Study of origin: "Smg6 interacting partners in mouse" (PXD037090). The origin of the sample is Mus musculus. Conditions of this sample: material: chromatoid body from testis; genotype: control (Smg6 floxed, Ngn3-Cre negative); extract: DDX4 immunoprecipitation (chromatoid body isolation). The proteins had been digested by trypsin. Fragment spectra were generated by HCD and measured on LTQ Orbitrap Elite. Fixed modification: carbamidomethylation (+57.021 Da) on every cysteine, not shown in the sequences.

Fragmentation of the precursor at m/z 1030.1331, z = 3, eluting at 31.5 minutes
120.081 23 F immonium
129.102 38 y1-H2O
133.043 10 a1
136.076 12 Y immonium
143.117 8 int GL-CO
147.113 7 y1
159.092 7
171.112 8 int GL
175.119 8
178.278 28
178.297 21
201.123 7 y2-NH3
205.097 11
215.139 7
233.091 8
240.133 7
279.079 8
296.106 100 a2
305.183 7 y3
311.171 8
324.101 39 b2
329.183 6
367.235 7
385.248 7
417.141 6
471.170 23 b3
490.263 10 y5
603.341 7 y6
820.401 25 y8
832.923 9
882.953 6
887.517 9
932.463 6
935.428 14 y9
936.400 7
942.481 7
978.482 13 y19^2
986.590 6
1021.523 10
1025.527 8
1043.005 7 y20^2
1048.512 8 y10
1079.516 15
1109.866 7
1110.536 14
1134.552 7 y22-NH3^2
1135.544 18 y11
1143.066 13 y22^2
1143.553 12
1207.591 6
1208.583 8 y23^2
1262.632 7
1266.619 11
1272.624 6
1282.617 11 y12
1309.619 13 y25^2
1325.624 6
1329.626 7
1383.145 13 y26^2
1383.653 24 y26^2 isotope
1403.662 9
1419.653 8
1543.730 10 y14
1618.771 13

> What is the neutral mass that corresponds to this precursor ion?
Using (m/z − 1.00728) × 3, the mass is 3087.377 Da.

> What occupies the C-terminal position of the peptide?
Lysine (K)

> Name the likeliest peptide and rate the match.
1. CYFSDMTVEGGGLKNFFSLDGCLANSAK, 99%

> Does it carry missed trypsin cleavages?
Missed after K14; count 1.